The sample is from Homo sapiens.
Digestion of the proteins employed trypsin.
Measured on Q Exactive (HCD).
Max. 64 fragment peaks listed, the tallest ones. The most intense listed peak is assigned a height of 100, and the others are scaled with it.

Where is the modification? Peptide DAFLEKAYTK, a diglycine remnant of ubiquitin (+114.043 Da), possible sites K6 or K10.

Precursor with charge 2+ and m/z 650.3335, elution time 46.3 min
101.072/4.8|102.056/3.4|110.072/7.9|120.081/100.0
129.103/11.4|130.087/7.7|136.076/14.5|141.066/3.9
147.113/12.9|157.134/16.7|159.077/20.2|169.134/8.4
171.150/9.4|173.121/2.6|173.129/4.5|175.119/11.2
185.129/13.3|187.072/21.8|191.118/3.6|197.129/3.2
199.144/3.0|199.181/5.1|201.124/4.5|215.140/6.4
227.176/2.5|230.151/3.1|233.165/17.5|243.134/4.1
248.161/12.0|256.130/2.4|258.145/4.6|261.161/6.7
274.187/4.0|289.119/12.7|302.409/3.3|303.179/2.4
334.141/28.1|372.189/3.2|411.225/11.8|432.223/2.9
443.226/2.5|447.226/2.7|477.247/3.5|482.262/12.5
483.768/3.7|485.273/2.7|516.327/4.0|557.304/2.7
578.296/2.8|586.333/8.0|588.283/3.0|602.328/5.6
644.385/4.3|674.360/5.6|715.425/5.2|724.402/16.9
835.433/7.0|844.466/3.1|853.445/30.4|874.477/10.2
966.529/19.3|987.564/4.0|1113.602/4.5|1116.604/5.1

The fragment evidence, y1 at 147.113, y2 at 248.161 and y4 at 482.262, agrees with K6 but not with K10. The site is K6, that is, DAFLEK(gg)AYTK.

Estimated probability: 99%
Peak annotations: 147.113: y1 +K, 248.161: y2 +T, 411.225: y3 +Y, 482.262: y4 +A, 724.402: y5 +K(gg), 853.445: y6 +E, 966.529: y7 +L, 483.768: y7++, 1113.602: y8 +F, 557.304: y8++, 187.072: b2 +DA, 334.141: b3 +F, 447.226: b4 +L, 129.103: y1-H2O, 130.087: y1-NH3, 230.151: y2-H2O, 835.433: y6-H2O, 159.077: a2, 215.140: internal LE-CO, 233.165: internal FL-CO, 243.134: internal LE, 261.161: internal FL, 372.189: internal EK(gg), 443.226: internal EK(gg)A, 477.247: internal K(gg)AY, 485.273: internal LEK(gg), 578.296: internal K(gg)AYT, 102.056: Imm-E, 120.081: Imm-F, 136.076: Imm-Y